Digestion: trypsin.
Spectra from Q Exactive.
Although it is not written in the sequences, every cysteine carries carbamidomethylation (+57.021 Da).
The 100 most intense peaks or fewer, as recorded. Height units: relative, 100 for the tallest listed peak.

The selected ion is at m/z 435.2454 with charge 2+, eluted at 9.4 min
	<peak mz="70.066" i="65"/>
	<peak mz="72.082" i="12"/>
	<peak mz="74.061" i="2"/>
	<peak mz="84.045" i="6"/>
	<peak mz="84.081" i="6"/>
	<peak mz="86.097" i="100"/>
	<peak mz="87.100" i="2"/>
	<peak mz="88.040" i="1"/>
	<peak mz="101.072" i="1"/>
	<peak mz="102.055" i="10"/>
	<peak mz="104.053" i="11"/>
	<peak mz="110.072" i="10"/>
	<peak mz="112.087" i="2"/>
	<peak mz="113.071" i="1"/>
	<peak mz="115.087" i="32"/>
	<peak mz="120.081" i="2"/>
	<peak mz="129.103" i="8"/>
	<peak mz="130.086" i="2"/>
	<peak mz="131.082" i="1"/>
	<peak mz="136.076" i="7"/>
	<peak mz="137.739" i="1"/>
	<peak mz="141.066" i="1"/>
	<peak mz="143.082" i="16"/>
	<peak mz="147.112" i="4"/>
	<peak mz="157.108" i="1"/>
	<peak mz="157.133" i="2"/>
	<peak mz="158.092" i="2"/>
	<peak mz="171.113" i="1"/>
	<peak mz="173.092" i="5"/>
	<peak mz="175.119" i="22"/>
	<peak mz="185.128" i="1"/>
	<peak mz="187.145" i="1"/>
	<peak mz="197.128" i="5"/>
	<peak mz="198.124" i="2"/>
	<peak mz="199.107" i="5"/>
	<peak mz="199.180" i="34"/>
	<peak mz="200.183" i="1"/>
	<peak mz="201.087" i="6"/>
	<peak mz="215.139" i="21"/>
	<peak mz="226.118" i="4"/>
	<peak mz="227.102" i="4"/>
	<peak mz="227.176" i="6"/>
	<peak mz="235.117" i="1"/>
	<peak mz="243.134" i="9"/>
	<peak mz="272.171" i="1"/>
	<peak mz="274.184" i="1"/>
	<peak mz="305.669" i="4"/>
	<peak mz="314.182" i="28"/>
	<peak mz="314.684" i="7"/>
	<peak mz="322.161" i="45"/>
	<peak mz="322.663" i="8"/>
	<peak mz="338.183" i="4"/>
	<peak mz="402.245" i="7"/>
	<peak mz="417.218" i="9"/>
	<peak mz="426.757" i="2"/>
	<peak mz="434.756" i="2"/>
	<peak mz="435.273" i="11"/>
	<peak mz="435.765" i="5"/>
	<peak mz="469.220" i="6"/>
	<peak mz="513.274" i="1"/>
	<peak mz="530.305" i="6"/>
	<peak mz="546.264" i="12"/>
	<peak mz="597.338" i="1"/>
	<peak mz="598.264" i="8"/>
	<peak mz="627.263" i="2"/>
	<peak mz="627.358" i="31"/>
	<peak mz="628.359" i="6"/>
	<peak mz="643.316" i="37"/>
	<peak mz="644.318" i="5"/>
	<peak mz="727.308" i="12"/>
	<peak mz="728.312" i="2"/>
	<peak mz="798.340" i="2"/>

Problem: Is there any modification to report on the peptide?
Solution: No modification to report.

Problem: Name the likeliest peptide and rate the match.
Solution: LEPQQVR
Probability correct: 0.99

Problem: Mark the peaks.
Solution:
| m/z | ion |
|---|---|
| 86.10 | immonium L/I |
| 70.07 | immonium P |
| 627.36 | y5 |
| 314.18 | y5^2 |
| 175.12 | y1 |
| 215.14 | a2 |
| 72.08 | immonium V |
| 102.06 | immonium E |
| 243.13 | b2 |
| 314.68 | y5^2 M+1 |
| 402.25 | y3 |
| 530.31 | y4 |
| 628.36 | y5 M+1 |
| 84.05 | immonium E-18 |
| 199.11 | int. EP-28 |
| 305.67 | y5-17^2 |
| 227.10 | int. EP |
| 226.12 | int. PQ |
| 112.09 | immonium R-17 |
| 158.09 | y1-17 |
| 87.10 | immonium L/I M+1 |
| 198.12 | int. PQ-28 |
| 513.27 | y4-17 |
| 274.18 | y2 |
| 101.07 | immonium Q |
| 157.11 | y1-18 |

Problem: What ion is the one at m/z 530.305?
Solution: The annotation at m/z 530.305 is y4, which stands for the last 4 residues (QQVR), charge 1+.